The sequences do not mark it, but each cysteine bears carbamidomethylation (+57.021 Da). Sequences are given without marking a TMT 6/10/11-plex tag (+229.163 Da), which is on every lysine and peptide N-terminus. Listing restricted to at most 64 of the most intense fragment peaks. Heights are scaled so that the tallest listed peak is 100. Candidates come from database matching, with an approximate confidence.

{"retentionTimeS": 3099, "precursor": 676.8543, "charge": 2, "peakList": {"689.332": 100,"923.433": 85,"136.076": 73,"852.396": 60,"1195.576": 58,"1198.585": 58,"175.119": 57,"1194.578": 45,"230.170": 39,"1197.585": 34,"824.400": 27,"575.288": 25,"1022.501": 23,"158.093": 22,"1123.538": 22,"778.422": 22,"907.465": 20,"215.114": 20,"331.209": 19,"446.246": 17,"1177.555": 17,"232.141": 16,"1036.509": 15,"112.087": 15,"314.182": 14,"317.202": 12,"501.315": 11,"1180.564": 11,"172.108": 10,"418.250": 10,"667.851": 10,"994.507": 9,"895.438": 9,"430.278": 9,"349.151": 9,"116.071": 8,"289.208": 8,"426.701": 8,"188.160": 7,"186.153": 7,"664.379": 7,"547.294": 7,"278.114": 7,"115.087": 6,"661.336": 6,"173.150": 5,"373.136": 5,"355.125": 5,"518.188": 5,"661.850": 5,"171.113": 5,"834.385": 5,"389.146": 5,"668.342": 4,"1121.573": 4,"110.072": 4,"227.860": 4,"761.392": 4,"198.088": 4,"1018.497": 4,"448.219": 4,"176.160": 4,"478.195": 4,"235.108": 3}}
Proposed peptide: SEENYAVVGR
Match confidence: 99%
Error: +0.4 ppm; Share of listed intensity explained: 72%; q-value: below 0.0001; Source protein: LD37516p (Dmel\CG11771, Q9VC06); Protein's organism: Drosophila melanogaster; Precursor neutral mass: 1351.694 Da
Fragment annotation: 175.119 = y1 | 232.141 = y2 | 331.209 = y3 | 430.278 = y4 | 501.315 = y5 | 664.379 = y6 | 778.422 = y7 | 907.465 = y8 | 1036.509 = y9 | 317.202 = b1 | 446.246 = b2 | 575.288 = b3 | 689.332 = b4 | 852.396 = b5 | 923.433 = b6 | 1022.501 = b7 | 1121.573 = b8 | 158.093 = y1-17 | 215.114 = y2-17 | 314.182 = y3-17 | 761.392 = y7-17 | 1018.497 = y9-18 | 834.385 = b5-18 | 289.208 = a1 | 418.250 = a2 | 547.294 = a3 | 661.336 = a4 | 824.400 = a5 | 895.438 = a6 | 994.507 = a7 | 667.851 = precursor-18^2+ | 668.342 = precursor-17^2+ | 171.113 = int. AV | 235.108 = int. YA | 278.114 = int. NY | 349.151 = int. NYA | 355.125 = int. EEN-18 | 373.136 = int. EEN | 448.219 = int. NYAV | 478.195 = int. ENYA | 112.087 = imm(R-17) | 136.076 = imm(Y) | 230.170 = tag ion

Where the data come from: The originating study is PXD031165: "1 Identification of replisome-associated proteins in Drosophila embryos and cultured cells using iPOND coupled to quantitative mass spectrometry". Organism: Drosophila melanogaster. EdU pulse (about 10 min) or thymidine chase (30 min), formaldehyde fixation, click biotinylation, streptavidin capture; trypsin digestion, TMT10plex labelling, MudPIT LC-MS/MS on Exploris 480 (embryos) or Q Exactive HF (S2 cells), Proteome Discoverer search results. Digestion of the proteins employed trypsin. Peptide fragmentation: HCD.